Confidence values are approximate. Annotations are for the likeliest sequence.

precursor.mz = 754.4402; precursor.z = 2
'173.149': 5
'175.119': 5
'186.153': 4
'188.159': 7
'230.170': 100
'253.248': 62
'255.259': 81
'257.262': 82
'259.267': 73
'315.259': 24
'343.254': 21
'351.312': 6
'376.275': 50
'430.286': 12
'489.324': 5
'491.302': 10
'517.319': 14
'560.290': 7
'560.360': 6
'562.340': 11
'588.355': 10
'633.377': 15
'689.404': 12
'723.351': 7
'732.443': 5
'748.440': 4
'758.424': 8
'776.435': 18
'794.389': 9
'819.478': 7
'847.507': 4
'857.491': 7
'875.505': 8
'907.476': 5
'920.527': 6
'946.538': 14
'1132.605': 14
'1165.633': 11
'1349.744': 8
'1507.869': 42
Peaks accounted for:
mz,ion
230.17,tag ion
376.28,y1+
1507.87,parent+
315.26,a1+
343.25,b1+
776.44,b6+
633.38,y4+
517.32,b3+
1132.61,b10+
946.54,b8+
689.40,b5+
430.29,b2+
562.34,y3+
1165.63,y10+
588.36,b4+
491.30,y2+
758.42,b6-H2O+
875.51,b7+
857.49,b7-H2O+
819.48,y6+
920.53,y7+
560.36,a4+
732.44,y5+
489.32,a3+
847.51,a7+
748.44,a6+
Suggested sequence: [TMT6plex]-ISSATSVAADK[TMT6plex]
Match confidence: 99%
Other contenders: nothing close
Modified residues: a TMT 6/10/11-plex tag on the N-terminus and a TMT 6/10/11-plex tag on K11 | Formula: C59[13C]8H116N14[15N]2O22 | Calculated monoisotopic mass: 1506.8659 Da | Mass error: -0.0 ppm | Backbone bonds with an ion: 10 of 10 | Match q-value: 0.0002 | From protein: Low-temperature-induced 65 kDa protein (KIW84_012911, A0A9D5BIT4) | Residues: 688-698 | Neutral mass: 1506.866 Da | Order taken from the database: none
Likely also present: [TMT6plex]-ASGDYAIVISHNPDNDTSR (3+, m/z 754.37): y1+ 175.12, b4+ 560.29, b5+ 723.35, b6+ 794.39, b7+ 907.48

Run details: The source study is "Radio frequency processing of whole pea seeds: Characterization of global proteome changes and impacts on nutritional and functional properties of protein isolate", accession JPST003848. The sample material stems from Lathyrus oleraceus subsp. oleraceus. Conditions of this sample: material: seed protein isolate. The protease used was trypsin. Spectrometer: Q Exactive.